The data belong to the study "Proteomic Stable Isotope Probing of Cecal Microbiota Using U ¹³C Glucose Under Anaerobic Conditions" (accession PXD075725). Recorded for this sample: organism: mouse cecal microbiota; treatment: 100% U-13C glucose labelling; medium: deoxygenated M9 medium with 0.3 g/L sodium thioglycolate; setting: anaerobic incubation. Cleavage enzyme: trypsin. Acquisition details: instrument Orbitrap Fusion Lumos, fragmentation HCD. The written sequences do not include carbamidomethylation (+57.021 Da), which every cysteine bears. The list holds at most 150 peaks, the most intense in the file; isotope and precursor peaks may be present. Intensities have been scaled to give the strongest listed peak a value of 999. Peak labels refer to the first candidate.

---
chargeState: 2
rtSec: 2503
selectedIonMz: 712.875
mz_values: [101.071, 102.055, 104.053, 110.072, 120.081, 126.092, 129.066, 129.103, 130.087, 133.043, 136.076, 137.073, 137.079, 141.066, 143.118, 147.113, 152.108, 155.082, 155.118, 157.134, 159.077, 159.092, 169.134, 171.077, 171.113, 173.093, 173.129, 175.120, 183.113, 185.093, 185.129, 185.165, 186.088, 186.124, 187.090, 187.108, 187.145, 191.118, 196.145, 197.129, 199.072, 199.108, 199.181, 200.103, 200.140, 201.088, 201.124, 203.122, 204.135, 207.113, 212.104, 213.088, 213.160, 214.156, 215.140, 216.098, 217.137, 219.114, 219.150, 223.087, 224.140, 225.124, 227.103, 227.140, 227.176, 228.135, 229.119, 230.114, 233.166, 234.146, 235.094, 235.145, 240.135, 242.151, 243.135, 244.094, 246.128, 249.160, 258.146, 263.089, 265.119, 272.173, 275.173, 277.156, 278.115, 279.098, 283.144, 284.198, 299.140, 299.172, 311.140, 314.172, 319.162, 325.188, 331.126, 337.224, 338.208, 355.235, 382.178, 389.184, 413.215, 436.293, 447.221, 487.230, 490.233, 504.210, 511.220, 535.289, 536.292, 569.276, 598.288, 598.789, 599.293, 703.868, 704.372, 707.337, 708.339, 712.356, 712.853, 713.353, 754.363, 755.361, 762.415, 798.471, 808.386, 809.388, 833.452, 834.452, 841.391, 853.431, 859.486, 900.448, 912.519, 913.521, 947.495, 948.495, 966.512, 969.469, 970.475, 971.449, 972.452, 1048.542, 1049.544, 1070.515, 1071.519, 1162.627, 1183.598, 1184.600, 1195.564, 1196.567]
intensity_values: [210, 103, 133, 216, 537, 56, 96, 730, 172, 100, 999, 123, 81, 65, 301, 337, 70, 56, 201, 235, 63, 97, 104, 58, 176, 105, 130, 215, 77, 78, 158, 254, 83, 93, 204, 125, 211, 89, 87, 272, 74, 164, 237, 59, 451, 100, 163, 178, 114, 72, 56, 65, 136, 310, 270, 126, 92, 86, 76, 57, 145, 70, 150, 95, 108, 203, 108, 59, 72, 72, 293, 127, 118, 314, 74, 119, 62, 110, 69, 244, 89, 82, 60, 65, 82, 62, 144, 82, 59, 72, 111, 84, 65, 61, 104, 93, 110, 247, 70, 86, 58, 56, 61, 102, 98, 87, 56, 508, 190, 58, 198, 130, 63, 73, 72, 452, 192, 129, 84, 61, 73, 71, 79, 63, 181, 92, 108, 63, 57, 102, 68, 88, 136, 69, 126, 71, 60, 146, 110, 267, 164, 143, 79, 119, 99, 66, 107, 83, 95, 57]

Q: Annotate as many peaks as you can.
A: [(147.113, "y1 +K"), (204.135, "y2 +G"), (319.162, "y3 +D"), (447.221, "y4 +Q"), (707.337, "y6 +PY"), (808.386, "y7 +T"), (971.449, "y8 +Y"), (1070.515, "y9 +V"), (1183.598, "y10 +L"), (242.151, "b2 +QL"), (355.235, "b3 +L"), (129.103, "y1-H2O"), (130.087, "y1-NH3"), (186.124, "y2-H2O"), (187.108, "y2-NH3"), (224.140, "b2-H2O"), (225.124, "b2-NH3"), (337.224, "b3-H2O"), (338.208, "b3-NH3"), (436.293, "b4-H2O"), (101.071, "a1"), (214.156, "a2"), (703.868, "parent-H2O^2+"), (389.184, "int(PYQ)"), (490.233, "int(TPYQ)"), (504.210, "int(PYQD)"), (136.076, "immonium Y"), (137.079, "immonium Y isotope"), (704.372, "parent-H2O^2+ isotope"), (708.339, "y6 isotope"), (809.388, "y7 isotope"), (972.452, "y8 isotope"), (1071.519, "y9 isotope"), (1184.600, "y10 isotope")]

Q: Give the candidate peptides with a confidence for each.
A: QLLVYTPYQDGK (confidence 0.99)
Another precursor seems to contribute: MMLTNANIPYGAK/2 at m/z 712.36, with b2 263.089, y3 275.173, y5 535.289, y7 762.415, y8 833.452, y9 947.495, y10 1048.542